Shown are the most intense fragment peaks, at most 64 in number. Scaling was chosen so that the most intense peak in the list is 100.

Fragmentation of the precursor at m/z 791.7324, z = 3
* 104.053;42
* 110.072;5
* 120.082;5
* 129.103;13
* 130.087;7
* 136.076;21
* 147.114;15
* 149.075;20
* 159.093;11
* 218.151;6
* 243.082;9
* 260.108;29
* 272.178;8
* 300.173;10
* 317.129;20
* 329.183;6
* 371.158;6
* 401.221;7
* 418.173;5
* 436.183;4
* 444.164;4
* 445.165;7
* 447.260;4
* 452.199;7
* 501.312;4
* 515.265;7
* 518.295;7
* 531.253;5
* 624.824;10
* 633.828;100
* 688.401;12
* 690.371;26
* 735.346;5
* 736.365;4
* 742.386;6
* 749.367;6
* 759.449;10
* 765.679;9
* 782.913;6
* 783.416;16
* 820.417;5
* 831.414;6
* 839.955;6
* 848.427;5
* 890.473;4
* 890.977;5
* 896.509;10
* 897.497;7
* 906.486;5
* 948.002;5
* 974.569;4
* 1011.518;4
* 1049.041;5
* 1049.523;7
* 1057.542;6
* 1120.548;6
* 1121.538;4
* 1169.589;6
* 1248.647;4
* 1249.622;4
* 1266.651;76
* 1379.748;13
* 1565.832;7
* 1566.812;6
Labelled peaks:
147.114: y1 +K
218.151: y2 +A
447.260: y4 +TQ
518.295: y5 +A
688.401: y7 +GI
759.449: y8 +A
896.509: y9 +H
1011.518: y10 +D
1169.589: y12 +GT
1266.651: y13 +P
633.828: y13^2+
1379.748: y14 +L
690.371: y14^2+
1565.832: y15 +W
783.416: y15^2+
839.955: y16^2+ +L
890.473: y17^2+ +T
1057.542: y20^2+ +GYN
260.108: b2 +MQ
317.129: b3 +G
129.103: y1-H2O
130.087: y1-NH3
329.183: y3-NH3
1248.647: y13-H2O
1249.622: y13-NH3
624.824: y13-H2O^2+
1049.041: y20-NH3^2+
243.082: b2-NH3
272.178: int LW-CO
300.173: int LW
371.158: int PGTD
401.221: int TLW
436.183: int GYNT
515.265: int NTLW
104.053: imm M
110.072: imm H
136.076: imm Y
159.093: imm W
890.977: y17^2+ iso1
Call: MQGYNTLWLPGTDHAGIATQAK
Confidence: 0.99
Chemical formula: C105H161N29O32S | Monoisotopic mass: 2372.1583 Da | Intensity explained: 79% | Bonds covered: 16 of 21 | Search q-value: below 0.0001 | Source protein: Valine--tRNA ligase (valS, A0A8S0XA20) | Residues: 80-101 | Taxon: Acididesulfobacillus acetoxydans | Observed mass: 2372.175 Da | Order not fixed by the main ion series: M1-Q2, Y4-N5, G11-T12, G16-I17, T19-Q20

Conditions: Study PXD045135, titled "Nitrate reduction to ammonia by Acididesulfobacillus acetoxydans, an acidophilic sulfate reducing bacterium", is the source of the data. Derived from Acididesulfobacillus acetoxydans. Recorded for this sample: strain: DSM 29876; material: cells; medium: anoxic basal medium with glycerol and yeast extract; time: mid-exponential phase; treatment: nitrate as electron acceptor (20 mM nitrate). Digestion of the proteins employed trypsin. Instrument and fragmentation method: Orbitrap Exploris 480, HCD.